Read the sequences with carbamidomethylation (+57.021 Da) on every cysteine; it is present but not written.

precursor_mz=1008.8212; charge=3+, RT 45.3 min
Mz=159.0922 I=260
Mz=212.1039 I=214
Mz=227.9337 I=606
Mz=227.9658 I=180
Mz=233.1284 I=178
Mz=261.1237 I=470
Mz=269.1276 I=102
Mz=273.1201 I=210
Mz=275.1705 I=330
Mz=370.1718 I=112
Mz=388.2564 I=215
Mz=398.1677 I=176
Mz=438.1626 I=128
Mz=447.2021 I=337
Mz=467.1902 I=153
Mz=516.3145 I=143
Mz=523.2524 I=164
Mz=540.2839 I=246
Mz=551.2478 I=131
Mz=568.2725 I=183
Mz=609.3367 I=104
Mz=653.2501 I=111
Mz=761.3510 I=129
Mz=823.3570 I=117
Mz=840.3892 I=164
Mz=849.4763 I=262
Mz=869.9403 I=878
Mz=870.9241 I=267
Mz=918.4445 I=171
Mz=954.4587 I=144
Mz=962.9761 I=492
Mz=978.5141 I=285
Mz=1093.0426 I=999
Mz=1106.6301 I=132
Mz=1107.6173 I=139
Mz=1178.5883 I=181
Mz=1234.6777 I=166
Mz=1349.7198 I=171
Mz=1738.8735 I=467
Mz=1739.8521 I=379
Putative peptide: TGNPNGEGLPYWPEYDQKEGYLQIGAK - 99%
Modified residues: none | Chemical formula: C137H198N34O44 | Matched intensity: 75% | Cleavages seen: 13 of 26 | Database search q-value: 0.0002 | Order taken from the database: T1-N3, N5-L9, P10-Y11, P13-Y15, G20-L22, G25-K27
Assignments: imm W (159.09), int NP (212.10), int PY-CO (233.13), int PY (261.12), int GNP (269.13), b3 (273.12), y3 (275.17), b4 (370.17), y4 (388.26), int PNGE (398.17), int PYW (447.20), b5-NH3 (467.19), y5 (516.31), int PNGEGL (568.27), y11-NH3^2+ (609.34), b7-NH3 (653.25), int PEYDQK (761.35), b9-NH3 (823.36), b9 (840.39), y8 (849.48), y15^2+ (869.94), y16-NH3^2+ (954.46), y16^2+ (962.98), y9 (978.51), y18^2+ (1093.04), y10 (1106.63), y11 (1234.68), y12 (1349.72), y15 (1738.87)

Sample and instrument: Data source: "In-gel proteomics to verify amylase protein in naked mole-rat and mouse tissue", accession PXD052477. Species in the dataset: Mus musculus and Heterocephalus glaber. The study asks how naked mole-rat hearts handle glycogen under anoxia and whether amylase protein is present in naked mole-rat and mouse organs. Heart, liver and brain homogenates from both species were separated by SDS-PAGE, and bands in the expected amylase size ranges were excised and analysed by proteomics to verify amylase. Conditions of this sample: extract: in-gel tryptic digest. Peptides were produced with trypsin as the protease. Instrument: Orbitrap Exploris 480 (fragmentation by HCD).